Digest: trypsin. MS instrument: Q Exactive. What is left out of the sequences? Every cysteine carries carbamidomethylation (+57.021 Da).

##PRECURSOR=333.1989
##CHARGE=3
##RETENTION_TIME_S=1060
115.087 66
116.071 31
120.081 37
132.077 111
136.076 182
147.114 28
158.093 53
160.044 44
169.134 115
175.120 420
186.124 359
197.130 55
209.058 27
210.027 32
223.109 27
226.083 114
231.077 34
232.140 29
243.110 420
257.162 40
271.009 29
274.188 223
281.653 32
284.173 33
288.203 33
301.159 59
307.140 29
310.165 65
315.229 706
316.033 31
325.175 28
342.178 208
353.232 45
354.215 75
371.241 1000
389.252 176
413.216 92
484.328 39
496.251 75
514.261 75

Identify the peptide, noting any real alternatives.
NQVATLPVR - near certain, 99%

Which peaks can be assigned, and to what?
- 158.09: y1-NH3+
- 169.13: internal PV-CO
- 175.12: y1+
- 186.12: y3++
- 197.13: internal PV
- 226.08: b2-NH3+
- 243.11: b2+
- 257.16: y2-NH3+
- 274.19: y2+
- 342.18: b3+
- 353.23: y3-H2O+
- 354.22: y3-NH3+
- 371.24: y3+
- 413.22: b4+
- 484.33: y4+
- 496.25: b5-H2O+
- 514.26: b5+

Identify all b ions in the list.
b2, b3, b4 and b5.

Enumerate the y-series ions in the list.
y1, y2, y3 and y4.

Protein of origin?
Heat shock protein beta-9 (Hspb9, Q9DAM3), residues 33 to 41.